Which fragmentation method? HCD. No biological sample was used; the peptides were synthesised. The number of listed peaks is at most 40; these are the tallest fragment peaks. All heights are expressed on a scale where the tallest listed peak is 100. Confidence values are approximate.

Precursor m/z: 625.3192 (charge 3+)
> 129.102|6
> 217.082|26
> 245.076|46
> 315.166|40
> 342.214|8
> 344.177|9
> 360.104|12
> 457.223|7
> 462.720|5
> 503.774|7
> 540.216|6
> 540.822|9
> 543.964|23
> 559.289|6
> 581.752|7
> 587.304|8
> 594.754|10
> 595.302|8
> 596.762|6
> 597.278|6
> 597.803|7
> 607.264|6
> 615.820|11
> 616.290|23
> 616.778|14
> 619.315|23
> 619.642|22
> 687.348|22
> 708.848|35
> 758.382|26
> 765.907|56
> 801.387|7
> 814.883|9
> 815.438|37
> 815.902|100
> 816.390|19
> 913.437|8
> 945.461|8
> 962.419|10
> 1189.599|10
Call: DEVGGKVPYIEQHQFK
Confidence: highly likely, 90%
Molecular formula: C85H128N22O26; Precursor error: -0.7 ppm; Cleavages seen: 7 of 15; Precursor neutral mass: 1872.936 Da; Residues whose order the peaks leave open: D1-E2, G4-V7, P8-Y9, H13-K16
Fragment matches: y1-H2O (129.102); a2 (217.082); b2 (245.076); internal-VGGK (342.214); y5++ (344.177); y14+++ (543.964); y4 (559.289); y9++ (595.302); precursor-H2O+++ (619.315); precursor-NH3+++ (619.642); y5 (687.348); y13++ (765.907); y14++ (815.438); y6 (816.390); b9 (945.461); y9 (1189.599)